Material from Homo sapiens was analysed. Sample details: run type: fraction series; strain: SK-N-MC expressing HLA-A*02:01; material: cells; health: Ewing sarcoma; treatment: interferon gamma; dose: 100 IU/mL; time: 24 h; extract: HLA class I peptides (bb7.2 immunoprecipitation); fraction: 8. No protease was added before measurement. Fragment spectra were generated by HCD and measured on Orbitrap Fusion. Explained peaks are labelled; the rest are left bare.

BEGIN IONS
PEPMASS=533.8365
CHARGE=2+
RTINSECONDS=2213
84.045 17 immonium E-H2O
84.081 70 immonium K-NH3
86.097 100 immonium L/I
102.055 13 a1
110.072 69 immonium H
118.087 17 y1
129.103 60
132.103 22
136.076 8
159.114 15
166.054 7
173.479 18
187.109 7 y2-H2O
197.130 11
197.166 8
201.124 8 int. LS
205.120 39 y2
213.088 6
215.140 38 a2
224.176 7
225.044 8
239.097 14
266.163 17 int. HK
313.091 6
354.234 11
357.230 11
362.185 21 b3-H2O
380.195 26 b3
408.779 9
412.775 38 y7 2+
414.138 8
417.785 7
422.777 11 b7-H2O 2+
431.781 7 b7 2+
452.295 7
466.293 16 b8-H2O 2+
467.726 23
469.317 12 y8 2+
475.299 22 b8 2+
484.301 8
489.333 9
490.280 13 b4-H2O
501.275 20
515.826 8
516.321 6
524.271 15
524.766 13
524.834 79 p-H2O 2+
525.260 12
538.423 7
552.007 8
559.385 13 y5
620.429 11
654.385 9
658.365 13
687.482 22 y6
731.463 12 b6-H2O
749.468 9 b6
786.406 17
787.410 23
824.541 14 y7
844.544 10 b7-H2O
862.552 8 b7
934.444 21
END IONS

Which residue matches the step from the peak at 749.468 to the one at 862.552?
The interval measures 113.084 and matches leucine or isoleucine (L/I), residue mass 113.084.

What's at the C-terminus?
It is valine (V).

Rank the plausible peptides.
- ELHKKLLSV - 99%

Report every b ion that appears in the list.
b3, b6, b7 and b8.

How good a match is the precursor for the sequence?
The calculated m/z equals 533.8346; accordingly, the error equals +3.6 ppm.

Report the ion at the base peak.
That's immonium L/I at m/z 86.097, in other words the immonium ion of leucine or isoleucine.

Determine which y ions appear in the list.
y1, y2, y5, y6, y7 and y8.